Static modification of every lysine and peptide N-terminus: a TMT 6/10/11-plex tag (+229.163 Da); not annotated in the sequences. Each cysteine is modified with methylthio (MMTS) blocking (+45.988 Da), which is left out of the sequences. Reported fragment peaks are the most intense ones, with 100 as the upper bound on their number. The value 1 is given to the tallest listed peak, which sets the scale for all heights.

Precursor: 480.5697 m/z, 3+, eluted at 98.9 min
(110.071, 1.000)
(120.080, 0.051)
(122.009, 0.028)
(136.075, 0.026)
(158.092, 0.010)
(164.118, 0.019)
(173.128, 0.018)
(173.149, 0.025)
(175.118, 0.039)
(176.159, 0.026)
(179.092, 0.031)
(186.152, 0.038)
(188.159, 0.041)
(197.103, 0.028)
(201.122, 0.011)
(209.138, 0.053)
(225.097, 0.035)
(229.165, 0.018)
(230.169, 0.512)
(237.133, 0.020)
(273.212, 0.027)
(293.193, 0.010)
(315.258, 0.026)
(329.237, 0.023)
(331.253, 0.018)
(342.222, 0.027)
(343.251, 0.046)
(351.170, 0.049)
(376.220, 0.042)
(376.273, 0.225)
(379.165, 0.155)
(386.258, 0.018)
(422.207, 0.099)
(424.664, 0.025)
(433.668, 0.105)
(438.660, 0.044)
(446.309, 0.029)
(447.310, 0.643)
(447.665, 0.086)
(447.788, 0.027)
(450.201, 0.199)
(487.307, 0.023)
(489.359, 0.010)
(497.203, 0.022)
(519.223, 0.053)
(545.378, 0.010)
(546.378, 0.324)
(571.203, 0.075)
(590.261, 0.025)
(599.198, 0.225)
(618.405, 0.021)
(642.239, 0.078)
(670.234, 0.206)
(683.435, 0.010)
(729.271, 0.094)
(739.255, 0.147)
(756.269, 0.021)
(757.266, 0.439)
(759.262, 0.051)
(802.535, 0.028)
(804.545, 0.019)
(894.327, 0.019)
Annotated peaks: 376.27 = y(1), 447.31 = y(2), 546.38 = y(3), 683.44 = y(4), 342.22 = y(4)(2+), 379.17 = b(1), 450.20 = b(2), 599.20 = b(3), 670.23 = b(4), 757.27 = b(5), 894.33 = b(6), 447.67 = b(6)(2+), 497.20 = b(7)(2+), 739.26 = b(5)-H2O, 438.66 = b(6)-H2O(2+), 351.17 = a(1), 422.21 = a(2), 571.20 = a(3), 642.24 = a(4), 729.27 = a(5), 197.10 = SH-CO internal, 209.14 = HV-CO internal, 225.10 = SH internal, 237.13 = HV internal, 110.07 = imm H, 230.17 = tag ion
Top candidate: CACASHVAK
Chance of being right: 0.99
Elemental formula: C53[13C]8H104N14[15N]2O15S4 | Monoisotopic mass: 1438.6959 Da | Explained intensity: 82% | Bond coverage: 8 of 8 | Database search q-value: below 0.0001 | Precursor neutral mass: 1438.687 Da

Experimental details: The study covers Mus musculus and Rattus norvegicus. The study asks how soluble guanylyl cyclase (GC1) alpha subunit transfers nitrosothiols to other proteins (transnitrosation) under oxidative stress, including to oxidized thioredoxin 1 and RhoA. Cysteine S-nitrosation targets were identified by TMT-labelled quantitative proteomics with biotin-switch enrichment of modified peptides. Digestion protease: trypsin. Mass spectrometer: Q Exactive HF.